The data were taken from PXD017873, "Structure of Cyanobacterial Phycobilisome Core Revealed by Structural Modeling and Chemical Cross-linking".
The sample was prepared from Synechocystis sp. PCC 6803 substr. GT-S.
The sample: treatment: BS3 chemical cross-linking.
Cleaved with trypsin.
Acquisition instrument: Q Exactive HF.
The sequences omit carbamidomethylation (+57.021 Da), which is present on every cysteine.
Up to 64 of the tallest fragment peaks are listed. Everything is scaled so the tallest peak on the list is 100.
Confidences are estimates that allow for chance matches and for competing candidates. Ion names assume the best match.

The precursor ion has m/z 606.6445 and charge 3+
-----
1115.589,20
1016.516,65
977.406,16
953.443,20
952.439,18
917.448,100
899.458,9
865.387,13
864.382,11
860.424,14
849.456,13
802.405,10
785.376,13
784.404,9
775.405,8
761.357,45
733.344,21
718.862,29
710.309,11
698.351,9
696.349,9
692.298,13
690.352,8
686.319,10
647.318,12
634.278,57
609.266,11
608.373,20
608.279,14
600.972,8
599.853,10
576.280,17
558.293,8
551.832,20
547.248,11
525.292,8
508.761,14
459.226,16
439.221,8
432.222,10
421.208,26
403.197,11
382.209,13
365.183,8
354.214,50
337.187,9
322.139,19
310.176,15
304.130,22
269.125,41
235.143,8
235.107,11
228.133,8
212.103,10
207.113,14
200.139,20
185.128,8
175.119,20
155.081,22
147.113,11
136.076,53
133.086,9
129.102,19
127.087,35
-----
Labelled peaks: y1 +K 147.113, y2 +Y 310.176, y3 +E 439.221, y4 +H 576.280, y5 +A 647.318, y6 +N 761.357, y7 +V 860.424, y8 +G 917.448, y8++ 459.226, y9 +V 1016.516, y9++ 508.761, y10 +V 1115.589, y10++ 558.293, y13++ +GTY 718.862, y14++ +I 775.405, b2 +GP 155.081, b3 +N 269.125, b4 +I 382.209, b8 802.405, b14++ 690.352, y1-H2O 129.102, y3-H2O 421.208, b4-NH3 365.183, b7-NH3 686.319, b8-H2O 784.404, b8-NH3 785.376, a2 127.087, a4 354.214, parent-NH3+++ 600.972, NI-CO internal 200.139, PN internal 212.103, NI internal 228.133, GTY-H2O internal 304.130, GTY internal 322.139, Y immonium 136.076
ID: GPNIGTYVVGVNAHEYK (0.99)
Elemental formula: C82H124N22O25
Theoretical neutral mass: 1816.9108 Da
Cleavages seen: 13 of 16
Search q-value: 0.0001
Source protein: Glyceraldehyde-3-phosphate dehydrogenase 2 (gap2, P80505)
Residues: 126-142
Measured neutral mass: 1816.912 Da
Residues the ladder does not order: G1-P2, G5-Y7